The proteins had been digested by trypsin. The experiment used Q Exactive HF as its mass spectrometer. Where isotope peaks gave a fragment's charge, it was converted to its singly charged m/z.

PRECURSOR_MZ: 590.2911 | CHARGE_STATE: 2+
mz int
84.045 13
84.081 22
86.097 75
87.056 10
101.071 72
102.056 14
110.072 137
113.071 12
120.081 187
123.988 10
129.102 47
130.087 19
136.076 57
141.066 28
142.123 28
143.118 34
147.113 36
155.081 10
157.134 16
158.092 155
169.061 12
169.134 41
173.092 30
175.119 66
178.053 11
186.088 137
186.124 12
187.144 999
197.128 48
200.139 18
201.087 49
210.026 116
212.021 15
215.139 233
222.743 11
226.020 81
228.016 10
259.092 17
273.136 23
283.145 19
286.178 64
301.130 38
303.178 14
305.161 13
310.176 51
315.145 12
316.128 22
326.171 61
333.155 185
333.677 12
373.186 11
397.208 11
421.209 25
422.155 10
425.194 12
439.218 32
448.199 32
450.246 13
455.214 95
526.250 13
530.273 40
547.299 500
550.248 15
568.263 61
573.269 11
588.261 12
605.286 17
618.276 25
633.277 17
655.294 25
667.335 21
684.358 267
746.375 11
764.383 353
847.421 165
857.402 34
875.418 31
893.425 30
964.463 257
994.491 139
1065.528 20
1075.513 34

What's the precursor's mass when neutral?
The m/z less the proton mass (1.00728), all multiplied by 2, is 1178.568 Da.

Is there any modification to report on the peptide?
None to report.

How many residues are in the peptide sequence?
Length: 9 residues.

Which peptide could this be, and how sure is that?
1. NAFYHPFQR | high, 99%

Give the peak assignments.
immonium Q-17: 84.045
a1: 87.056
immonium Q: 101.071
immonium H: 110.072
immonium F: 120.081
immonium Y: 136.076
a2: 158.092
b2-17: 169.061
y1: 175.119
b2: 186.088
y2: 303.178
a3: 305.161
b3-18: 315.145
b3-17: 316.128
b3: 333.155
PFQ internal: 373.186
FYH internal: 448.199
y3: 450.246
y4-17: 530.273
y4: 547.299
a5: 605.286
b5: 633.277
y5-17: 667.335
y5: 684.358
y6: 847.421
y7: 994.491
y8: 1065.528

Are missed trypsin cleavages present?
None.

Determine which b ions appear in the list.
b2, b3 and b5.